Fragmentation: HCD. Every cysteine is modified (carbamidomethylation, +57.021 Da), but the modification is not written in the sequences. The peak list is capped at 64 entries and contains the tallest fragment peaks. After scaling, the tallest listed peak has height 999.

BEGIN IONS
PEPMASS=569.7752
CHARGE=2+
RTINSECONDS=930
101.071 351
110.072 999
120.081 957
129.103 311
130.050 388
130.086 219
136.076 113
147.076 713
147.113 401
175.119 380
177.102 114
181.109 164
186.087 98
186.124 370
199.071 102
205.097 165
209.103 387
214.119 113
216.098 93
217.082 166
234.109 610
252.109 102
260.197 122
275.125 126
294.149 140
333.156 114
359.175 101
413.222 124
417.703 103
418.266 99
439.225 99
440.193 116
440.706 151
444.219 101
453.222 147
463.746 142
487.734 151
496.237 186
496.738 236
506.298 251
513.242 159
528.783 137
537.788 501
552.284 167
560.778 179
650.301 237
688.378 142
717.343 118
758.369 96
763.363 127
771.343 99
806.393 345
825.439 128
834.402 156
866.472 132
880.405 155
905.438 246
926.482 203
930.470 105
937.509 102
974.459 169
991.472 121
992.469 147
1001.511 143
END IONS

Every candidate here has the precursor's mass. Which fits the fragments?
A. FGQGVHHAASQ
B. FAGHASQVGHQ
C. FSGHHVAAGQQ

A
Count of matched b and y ions: 16 for A, 5 for B and 6 for C.

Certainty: near certain
Interpreted peaks: 101.07 (imm. Q), 110.07 (imm. H), 120.08 (imm. F), 130.05 (y1-NH3+), 147.08 (y1+), 177.10 (a2+), 181.11 (int. HA-CO), 186.09 (int. GQ), 205.10 (b2+), 209.10 (int. HA), 216.10 (y2-H2O+), 217.08 (y2-NH3+), 234.11 (y2+), 275.13 (int. HH), 333.16 (b3+), 417.70 (b8++), 444.22 (b9-H2O++), 453.22 (b9++), 487.73 (b10-H2O++), 496.24 (y10++), 496.74 (b10++), 513.24 (y5+), 650.30 (y6+), 763.36 (b7+), 806.39 (y8+), 834.40 (b8+), 905.44 (b9+), 974.46 (b10-H2O+), 991.47 (y10+), 992.47 (b10+)